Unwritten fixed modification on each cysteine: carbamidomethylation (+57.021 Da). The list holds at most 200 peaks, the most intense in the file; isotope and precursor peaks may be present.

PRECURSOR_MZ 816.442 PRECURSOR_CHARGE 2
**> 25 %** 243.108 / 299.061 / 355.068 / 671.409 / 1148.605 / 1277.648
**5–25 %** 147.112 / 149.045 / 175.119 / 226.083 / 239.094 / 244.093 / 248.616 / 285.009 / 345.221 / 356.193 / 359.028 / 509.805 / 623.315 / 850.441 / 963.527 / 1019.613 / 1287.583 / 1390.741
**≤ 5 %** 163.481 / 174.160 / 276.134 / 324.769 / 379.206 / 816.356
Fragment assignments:
y1: 175.119
b2-NH3: 226.083
b2: 243.108
y3: 345.221
b3: 356.193
Rank 1: NQLHRNVVYYGIR, 90%
Molecular formula: C73H114N24O19; Monoisotopic mass: 1630.8692 Da; Explained intensity: 18%; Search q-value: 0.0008; Protein match: Transmembrane protein (C10A4.2, Q17892); Measured neutral mass: 1630.869 Da; Order not fixed by the main ion series: N1-Q2, H4-Y10, G11-I12

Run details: The sample under study is from Caenorhabditis elegans. Conditions of this sample: material: whole worm lysate, RNA bait pulldown; time: gravid adult; medium: NGM plates with E. coli HB101. enzyme=trypsin. Instrument = Q Exactive. Where isotope peaks gave a fragment's charge, it was converted to its singly charged m/z.